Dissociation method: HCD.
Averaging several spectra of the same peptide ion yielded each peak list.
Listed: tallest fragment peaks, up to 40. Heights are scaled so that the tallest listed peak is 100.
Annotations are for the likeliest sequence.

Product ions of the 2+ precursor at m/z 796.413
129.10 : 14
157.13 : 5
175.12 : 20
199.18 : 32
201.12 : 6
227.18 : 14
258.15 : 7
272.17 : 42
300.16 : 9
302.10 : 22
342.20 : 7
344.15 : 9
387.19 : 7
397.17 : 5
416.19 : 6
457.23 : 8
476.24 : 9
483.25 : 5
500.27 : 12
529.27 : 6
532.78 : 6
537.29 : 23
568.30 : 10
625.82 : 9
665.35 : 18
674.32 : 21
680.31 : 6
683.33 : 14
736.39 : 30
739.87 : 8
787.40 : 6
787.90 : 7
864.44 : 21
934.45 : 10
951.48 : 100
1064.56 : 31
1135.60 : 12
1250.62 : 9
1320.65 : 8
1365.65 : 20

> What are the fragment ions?
175.12 (y1); 272.17 (y2); 537.29 (y4); 665.35 (y5); 736.39 (y6); 864.44 (y7); 951.48 (y8); 476.24 (y8²⁺); 1064.56 (y9); 532.78 (y9²⁺); 1135.60 (y10); 568.30 (y10²⁺); 1250.62 (y11); 625.82 (y11²⁺); 1365.65 (y12); 683.33 (y12²⁺); 739.87 (y13²⁺); 227.18 (b2); 342.20 (b3); 457.23 (b4); 1320.65 (b12); 934.45 (y8-NH3); 674.32 (y12-H2O²⁺); 199.18 (a2); 787.40 (p-H2O²⁺); 787.90 (p-NH3²⁺); 201.12 (internal IS); 300.16 (internal DAI); 302.10 (internal DDA); 344.15 (internal LDD); 387.19 (internal DAIS)

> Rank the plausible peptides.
{"LLDDAISQAQHQPR": "firm"}